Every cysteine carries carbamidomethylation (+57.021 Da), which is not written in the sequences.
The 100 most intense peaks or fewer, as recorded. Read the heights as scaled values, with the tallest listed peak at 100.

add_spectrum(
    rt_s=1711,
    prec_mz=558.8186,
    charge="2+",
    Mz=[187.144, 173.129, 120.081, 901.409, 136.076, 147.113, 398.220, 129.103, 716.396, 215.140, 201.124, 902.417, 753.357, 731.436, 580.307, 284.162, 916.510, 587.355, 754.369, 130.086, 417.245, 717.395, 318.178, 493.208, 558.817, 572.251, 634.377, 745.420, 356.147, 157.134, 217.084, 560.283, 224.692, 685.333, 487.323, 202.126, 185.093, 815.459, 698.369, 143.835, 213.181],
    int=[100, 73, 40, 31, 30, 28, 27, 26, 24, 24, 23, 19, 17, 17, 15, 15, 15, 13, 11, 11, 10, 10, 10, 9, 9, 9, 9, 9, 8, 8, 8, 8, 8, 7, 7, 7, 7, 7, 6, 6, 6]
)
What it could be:
#1 SLTVEGLVNGK (0.99)
Explained intensity: 39%
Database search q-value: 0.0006
Observed mass: 1115.623 Da
Labelled peaks: 173.129 -> a2, 147.113 -> y1, 129.103 -> y1-H2O, 716.396 -> y7, 201.124 -> b2, 284.162 -> b3-H2O, 916.510 -> y9, 587.355 -> y6, 130.086 -> y1-NH3, 417.245 -> y4, 717.395 -> y7 M+1, 318.178 -> y3, 558.817 -> prec(2+), 202.126 -> b2 M+1, 815.459 -> y8

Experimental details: Conditions of this sample: organism: Plasmodium falciparum; strain: NF54; extract: streptavidin pull-down of biotinylated proteins; method: nanoLC-MS/MS Orbitrap Exploris 480 DDA positive mode. The peptides result from digestion with trypsin. The technique used to fragment the peptides was HCD.